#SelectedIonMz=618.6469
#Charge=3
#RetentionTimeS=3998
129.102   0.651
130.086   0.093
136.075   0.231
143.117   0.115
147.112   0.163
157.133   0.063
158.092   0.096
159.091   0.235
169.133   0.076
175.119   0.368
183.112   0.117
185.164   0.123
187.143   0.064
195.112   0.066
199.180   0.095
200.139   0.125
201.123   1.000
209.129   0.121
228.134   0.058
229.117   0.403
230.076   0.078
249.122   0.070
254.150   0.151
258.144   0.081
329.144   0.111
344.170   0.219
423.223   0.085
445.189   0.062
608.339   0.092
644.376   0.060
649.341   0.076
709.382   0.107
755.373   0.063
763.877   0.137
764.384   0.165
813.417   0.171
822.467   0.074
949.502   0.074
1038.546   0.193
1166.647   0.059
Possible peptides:
  DLVNDMKSELTGKFEK (prob. 99%)
Modified residues: none
Formula: C80H132N20O28S
Precursor mass error: -2.8 ppm
Matched intensity: 59%
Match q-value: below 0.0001
Protein match: Annexin A5 (Anxa5, P14668)
Protein positions: 62-77
Organism: Rattus norvegicus
Neutral mass: 1852.919 Da
Identified fragments: 201.123 a2, 129.102 y1-H2O, 229.117 b2, 1038.546 y9, 813.417 y14++, 764.384 y13++ iso1, 147.112 y1, 763.877 y13++, 329.144 int VND, 709.382 y6, 130.086 y1-NH3, 608.339 y5, 423.223 y3, 258.144 y2-H2O, 230.076 int ND, 649.341 y11++, 822.467 y7, 755.373 y13-NH3++, 1166.647 y10

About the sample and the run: Sample organism: Rattus norvegicus. Conditions of this sample: material: cardiac mitochondria; treatment: ex vivo ischemia-reperfusion; medium: hyperglycemic Krebs-Henseleit buffer. Enzymatic digestion was performed using trypsin. Mass spectrometer used: Q Exactive HF.